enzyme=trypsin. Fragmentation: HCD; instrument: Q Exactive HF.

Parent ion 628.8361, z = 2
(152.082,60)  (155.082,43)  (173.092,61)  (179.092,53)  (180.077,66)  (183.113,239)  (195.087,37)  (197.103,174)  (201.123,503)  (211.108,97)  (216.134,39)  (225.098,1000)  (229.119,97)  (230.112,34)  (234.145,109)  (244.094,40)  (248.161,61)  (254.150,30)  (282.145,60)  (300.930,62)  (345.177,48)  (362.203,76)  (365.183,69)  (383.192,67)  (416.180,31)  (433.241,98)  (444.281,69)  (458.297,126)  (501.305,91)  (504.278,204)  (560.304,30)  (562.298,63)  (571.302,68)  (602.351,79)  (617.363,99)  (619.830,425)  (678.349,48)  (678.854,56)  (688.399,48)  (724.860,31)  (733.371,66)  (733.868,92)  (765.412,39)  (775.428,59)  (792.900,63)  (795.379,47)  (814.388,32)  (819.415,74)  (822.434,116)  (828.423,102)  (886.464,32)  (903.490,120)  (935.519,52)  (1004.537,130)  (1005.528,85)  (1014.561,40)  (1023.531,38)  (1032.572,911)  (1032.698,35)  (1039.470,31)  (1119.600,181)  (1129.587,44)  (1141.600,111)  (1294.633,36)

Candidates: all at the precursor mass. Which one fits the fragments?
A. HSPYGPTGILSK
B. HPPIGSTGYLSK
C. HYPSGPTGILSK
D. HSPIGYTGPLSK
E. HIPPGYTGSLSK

(D)
Compare the matched b and y ions: 7 for A, 4 for B, 4 for C, 12 for D and 4 for E.

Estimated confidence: 99%
Fragment annotation: GP internal = 155.082 | LS-18 internal = 183.113 | a2 = 197.103 | LS internal = 201.123 | y2-18 = 216.134 | b2 = 225.098 | y2 = 234.145 | y4 = 444.281 | y5 = 501.305 | y11^2+ = 560.304 | y6 = 602.351 | prec-18^2+ = 619.830 | y7 = 765.412 | b8-18 = 795.379 | y8 = 822.434 | y9 = 935.519 | y10-18 = 1014.561 | b10 = 1023.531 | y10 = 1032.572 | y11 = 1119.600
Probable co-eluting peptide: EVATQDVHTGASALAANTK/3 at m/z 628.65, with b2 = 229.119 | y2 = 248.161 | y3 = 362.203 | y4 = 433.241 | y5 = 504.278 | y6 = 617.363 | y7 = 688.399 | y8 = 775.428 | y10 = 903.490 | y11 = 1004.537 | y12 = 1141.600